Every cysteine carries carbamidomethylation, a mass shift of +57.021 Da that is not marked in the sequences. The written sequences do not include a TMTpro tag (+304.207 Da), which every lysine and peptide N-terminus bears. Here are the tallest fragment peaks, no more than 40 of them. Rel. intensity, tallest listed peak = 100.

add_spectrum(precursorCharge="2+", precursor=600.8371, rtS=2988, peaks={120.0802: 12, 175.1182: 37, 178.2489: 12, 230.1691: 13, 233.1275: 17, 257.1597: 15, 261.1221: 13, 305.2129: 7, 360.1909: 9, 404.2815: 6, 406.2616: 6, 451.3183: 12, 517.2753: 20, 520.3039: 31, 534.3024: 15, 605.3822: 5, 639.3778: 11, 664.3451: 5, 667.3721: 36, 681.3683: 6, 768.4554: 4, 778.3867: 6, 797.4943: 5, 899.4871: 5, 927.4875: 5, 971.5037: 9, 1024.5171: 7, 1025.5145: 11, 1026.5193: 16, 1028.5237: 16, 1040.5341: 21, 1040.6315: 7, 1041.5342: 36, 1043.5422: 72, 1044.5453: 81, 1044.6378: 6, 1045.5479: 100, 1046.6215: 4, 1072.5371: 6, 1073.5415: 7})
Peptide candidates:
1) TNFPYVR (99%)
Mods: only the fixed ones; Calculated monoisotopic mass: 1199.6623 Da; Taxon: Homo sapiens
Fragment matches: 175.1182 is y1 | 667.3721 is b3 | 520.3039 is b2 | 517.2753 is y4-NH3 | 534.3024 is y4 | 257.1597 is y2-NH3 | 120.0802 is imm. F | 639.3778 is a3 | 360.1909 is PYV internal | 305.2129 is intact tag | 406.2616 is b1 | 681.3683 is y5 | 778.3867 is y6-NH3 | 899.4871 is a5 | 664.3451 is y5-NH3 | 927.4875 is b5

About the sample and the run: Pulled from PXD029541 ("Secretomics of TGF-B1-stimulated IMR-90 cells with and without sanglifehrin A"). Derived from Homo sapiens. Conditioned medium (secretome) of IMR-90 fibroblasts; trypsin digestion, TMT labelling, pooling and fractionation; LC-MS/MS on an Orbitrap Fusion Lumos. The sample: strain: IMR-90; material: lung fibroblast culture supernatant (secretome); method: TMT multiplexed, Orbitrap Fusion Lumos; extract: tryptic peptides. enzyme=trypsin.